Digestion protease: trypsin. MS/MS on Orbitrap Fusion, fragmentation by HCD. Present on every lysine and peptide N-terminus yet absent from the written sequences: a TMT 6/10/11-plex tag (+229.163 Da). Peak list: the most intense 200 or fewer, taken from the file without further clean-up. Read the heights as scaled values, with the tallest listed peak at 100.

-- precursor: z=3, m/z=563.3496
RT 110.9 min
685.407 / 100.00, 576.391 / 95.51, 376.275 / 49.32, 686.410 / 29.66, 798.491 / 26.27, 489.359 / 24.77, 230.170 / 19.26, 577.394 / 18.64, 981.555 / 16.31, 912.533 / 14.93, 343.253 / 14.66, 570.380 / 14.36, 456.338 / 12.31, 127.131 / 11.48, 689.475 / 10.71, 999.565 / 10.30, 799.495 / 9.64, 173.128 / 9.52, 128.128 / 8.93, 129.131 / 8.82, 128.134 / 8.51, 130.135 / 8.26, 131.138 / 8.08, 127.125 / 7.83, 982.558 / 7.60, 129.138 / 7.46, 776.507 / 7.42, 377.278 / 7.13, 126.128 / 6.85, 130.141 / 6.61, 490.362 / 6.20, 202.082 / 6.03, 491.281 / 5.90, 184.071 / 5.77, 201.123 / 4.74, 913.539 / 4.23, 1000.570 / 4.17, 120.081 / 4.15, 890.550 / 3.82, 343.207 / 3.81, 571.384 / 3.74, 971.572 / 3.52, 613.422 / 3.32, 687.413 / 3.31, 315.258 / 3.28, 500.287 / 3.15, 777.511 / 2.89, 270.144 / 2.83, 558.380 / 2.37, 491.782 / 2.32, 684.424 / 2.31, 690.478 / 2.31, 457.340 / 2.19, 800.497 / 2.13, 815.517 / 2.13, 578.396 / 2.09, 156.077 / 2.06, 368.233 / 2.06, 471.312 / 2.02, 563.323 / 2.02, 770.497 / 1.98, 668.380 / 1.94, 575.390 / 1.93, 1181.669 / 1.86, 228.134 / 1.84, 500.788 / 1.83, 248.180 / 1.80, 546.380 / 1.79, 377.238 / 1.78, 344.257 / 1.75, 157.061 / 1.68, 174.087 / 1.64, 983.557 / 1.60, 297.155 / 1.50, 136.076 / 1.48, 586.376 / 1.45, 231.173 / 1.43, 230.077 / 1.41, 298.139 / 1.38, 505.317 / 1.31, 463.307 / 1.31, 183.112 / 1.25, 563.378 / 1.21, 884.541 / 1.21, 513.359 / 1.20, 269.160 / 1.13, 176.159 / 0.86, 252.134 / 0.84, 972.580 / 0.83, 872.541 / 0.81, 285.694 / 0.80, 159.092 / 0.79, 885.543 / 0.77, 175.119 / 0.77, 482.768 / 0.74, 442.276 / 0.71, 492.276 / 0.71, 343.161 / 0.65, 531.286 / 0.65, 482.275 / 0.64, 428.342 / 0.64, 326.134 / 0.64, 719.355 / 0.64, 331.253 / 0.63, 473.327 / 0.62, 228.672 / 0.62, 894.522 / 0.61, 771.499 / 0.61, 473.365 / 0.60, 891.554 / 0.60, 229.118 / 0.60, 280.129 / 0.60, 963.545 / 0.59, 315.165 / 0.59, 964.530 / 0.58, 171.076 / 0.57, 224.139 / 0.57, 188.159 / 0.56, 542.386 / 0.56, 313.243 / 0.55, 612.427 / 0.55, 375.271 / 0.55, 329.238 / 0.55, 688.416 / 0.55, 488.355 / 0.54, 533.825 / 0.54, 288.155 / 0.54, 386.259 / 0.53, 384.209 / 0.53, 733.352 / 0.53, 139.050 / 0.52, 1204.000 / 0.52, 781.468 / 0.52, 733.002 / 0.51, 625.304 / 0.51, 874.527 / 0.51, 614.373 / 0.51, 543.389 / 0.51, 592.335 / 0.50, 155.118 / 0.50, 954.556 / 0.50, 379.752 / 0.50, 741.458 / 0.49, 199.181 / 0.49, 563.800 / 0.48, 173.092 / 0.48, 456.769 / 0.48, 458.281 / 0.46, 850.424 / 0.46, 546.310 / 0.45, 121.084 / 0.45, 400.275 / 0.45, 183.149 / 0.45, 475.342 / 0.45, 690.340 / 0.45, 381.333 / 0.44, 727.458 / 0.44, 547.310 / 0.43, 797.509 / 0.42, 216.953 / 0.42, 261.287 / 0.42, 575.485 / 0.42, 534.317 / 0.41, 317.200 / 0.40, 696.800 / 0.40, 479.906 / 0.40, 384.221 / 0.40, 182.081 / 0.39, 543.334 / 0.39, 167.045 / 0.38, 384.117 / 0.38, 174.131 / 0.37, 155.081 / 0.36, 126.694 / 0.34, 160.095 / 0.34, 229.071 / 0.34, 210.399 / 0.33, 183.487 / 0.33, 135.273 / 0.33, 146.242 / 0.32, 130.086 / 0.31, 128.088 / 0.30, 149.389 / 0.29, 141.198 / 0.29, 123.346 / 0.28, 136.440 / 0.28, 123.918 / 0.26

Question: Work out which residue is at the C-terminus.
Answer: Lysine, K.

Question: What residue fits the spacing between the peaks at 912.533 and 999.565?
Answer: Between the peaks lies a gap of 87.032, matching serine (S), for which the residue mass is 87.032.

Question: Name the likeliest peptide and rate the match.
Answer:
  LLNDLNSISLK (99%)

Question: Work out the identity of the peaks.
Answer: 126.128 [tag reporter], 127.125 [tag reporter], 127.131 [tag reporter], 128.128 [tag reporter], 128.134 [tag reporter], 129.131 [tag reporter], 129.138 [tag reporter], 130.135 [tag reporter], 130.141 [tag reporter], 131.138 [tag reporter], 173.128 [int SI-CO], 174.087 [int NS-CO], 174.131 [int SI-CO+i], 183.112 [int SI-H2O], 184.071 [int NS-H2O], 201.123 [int SI], 202.082 [int NS], 228.134 [int LN], 229.118 [int DL], 230.077 [int ND], 230.170 [whole tag], 231.173 [whole tag+i], 270.144 [int SIS-H2O], 288.155 [int SIS], 297.155 [int LNS-H2O], 315.165 [int LNS], 315.258 [a1], 343.161 [int LND], 343.253 [b1], 344.257 [b1+i], 376.275 [y1], 377.278 [y1+i], 379.752 [y5-H2O(2+)], 428.342 [a2], 456.338 [b2], 457.340 [b2+i], 489.359 [y2], 490.362 [y2+i], 542.386 [a3], 558.380 [y3-H2O], 570.380 [b3], 571.384 [b3+i], 576.391 [y3], 577.394 [y3+i], 578.396 [y3+2i], 668.380 [b4-NH3], 685.407 [b4], 686.410 [b4+i], 687.413 [b4+2i], 688.416 [b4+3i], 689.475 [y4], 690.478 [y4+i], 770.497 [a5], 771.499 [a5+i], 776.507 [y5], 777.511 [y5+i], 781.468 [b5-NH3], 798.491 [b5], 799.495 [b5+i], 800.497 [b5+2i], 872.541 [y6-H2O], 884.541 [a6], 885.543 [a6+i], 890.550 [y6], 891.554 [y6+i], 894.522 [b6-H2O], 912.533 [b6], 913.539 [b6+i], 971.572 [a7], 972.580 [a7+i], 981.555 [b7-H2O], 982.558 [b7-H2O+i], 983.557 [b7-H2O+2i], 999.565 [b7], 1000.570 [b7+i], 1181.669 [b9-H2O]

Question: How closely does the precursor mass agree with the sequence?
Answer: That is an error of -0.9 ppm, since the calculated m/z is 563.3501.

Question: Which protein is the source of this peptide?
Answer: Protein kibra (kibra, Q9VFG8), residues 386 to 396.

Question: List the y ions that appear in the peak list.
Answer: y1, y2, y3, y4, y5 and y6.